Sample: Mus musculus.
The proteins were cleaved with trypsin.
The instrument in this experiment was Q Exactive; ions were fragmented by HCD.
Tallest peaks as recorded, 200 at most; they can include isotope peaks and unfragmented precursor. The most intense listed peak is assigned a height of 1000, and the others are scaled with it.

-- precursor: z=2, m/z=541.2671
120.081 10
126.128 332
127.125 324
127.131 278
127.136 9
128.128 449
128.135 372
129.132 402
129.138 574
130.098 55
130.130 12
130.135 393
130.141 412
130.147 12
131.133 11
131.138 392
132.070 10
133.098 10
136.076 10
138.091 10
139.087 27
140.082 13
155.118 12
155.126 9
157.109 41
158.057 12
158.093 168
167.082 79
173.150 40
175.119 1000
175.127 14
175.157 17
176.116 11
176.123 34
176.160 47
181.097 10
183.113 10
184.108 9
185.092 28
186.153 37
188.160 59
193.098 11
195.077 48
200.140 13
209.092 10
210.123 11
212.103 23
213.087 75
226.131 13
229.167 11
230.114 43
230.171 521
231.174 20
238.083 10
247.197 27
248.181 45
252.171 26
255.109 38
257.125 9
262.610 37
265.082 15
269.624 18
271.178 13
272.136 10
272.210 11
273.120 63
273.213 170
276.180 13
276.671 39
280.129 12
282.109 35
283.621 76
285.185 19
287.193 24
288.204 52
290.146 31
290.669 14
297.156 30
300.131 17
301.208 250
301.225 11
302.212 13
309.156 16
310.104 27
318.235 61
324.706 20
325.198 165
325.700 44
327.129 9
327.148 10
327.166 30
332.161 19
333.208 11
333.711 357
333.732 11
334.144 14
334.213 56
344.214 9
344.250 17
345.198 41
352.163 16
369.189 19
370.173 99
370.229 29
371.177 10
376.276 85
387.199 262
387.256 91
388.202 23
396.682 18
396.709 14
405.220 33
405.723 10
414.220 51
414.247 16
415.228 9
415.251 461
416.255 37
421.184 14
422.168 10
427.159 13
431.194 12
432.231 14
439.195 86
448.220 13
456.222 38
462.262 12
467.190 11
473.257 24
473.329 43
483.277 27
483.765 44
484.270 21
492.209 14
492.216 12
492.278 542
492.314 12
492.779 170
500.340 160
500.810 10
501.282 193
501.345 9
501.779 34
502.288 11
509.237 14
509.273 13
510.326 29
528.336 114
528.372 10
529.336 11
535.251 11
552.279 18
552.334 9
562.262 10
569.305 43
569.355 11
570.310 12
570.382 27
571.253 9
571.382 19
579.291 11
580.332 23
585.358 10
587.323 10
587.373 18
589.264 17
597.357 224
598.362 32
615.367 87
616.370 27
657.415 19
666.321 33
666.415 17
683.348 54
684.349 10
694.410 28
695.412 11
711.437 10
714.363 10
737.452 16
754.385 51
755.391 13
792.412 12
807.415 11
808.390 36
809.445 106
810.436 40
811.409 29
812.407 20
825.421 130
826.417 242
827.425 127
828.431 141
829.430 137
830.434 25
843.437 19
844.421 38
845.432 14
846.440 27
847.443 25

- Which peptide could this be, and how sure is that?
  (tmt)-ANLS(ph)PDR
Probability: 0.99
Other candidates: n/a

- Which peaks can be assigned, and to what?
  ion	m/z
y1	175.12
y2	290.15
y3	387.20
y5^2+	334.14
b1	301.21
b2	415.25
b3	528.34
y1-18	157.11
y1-17	158.09
y2-18	272.14
y2-17	273.12
y3-18	369.19
y3-17	370.17
y4-98	456.22
y5-98	569.31
y6-98	683.35
b3-18	510.33
b4-98	597.36
b5-98	694.41
a1	273.21
a2	387.26
a3	500.34
precursor-98^2+	492.28
PD-28 internal	185.09
PD internal	213.09
cleaved tag	230.17
reporter	126.13
reporter	127.13
reporter	127.13
reporter	127.14
reporter	128.13
reporter	128.14
reporter	129.13
reporter	129.14
reporter	130.13
reporter	130.14
reporter	130.14
reporter	130.15
reporter	131.13
reporter	131.14
cleaved tag M+1	231.17
b1 M+1	302.21
y3-17 M+1	371.18
y3 M+1	388.20
b2 M+1	416.26
precursor-98^2+ M+1	492.78
a3 M+1	501.35
b3 M+1	529.34
y5-98 M+1	570.31
b4-98 M+1	598.36
y6-98 M+1	684.35
b5-98 M+1	695.41

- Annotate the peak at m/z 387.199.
  The ion y3 accounts for m/z 387.199: the last 3 residues (PDR), charge 1+.

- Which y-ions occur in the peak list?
  y1, y2, y3 and y5.

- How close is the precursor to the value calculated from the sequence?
  The theoretical m/z is 541.2657, which gives an error of +2.6 ppm.